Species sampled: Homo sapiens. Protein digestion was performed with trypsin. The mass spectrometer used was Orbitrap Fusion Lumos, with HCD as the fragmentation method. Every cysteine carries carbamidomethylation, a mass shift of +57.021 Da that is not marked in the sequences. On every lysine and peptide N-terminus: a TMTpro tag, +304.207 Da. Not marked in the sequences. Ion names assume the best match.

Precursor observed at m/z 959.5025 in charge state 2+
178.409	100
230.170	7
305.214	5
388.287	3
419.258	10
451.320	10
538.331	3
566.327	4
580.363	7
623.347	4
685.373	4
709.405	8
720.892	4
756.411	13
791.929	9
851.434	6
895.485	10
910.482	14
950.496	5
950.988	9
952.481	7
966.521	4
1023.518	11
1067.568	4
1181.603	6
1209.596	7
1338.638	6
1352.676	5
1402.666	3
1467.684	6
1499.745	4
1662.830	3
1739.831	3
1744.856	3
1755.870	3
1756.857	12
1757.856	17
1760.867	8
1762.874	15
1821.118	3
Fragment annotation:
  1023.518 b8
  451.320 y1
  895.485 y4
  419.258 b1
  950.988 parent-NH3++
  709.405 y3
  952.481 b7
  580.363 y2
  1209.596 b9
  1338.638 b10
  1467.684 b11
  851.434 b6
  1181.603 y7
  305.214 cleaved tag
  1352.676 y10
  950.496 parent-H2O++
  966.521 y5
  1499.745 y11
  1067.568 y6
  623.347 b3
  566.327 b2
  538.331 a2
Best candidate: NFGGGNTAWEEK (confidence 99%)
Mods: only the fixed ones
Formula: C73[13C]14H130N18[15N]4O26
Theoretical neutral mass: 1916.9878 Da
Intensity explained: 38%
Protein match: Protein disulfide isomerase CRELD2 (CRELD2, Q6UXH1)
Species: Homo sapiens
Neutral mass: 1916.990 Da
Residues the ladder does not order: none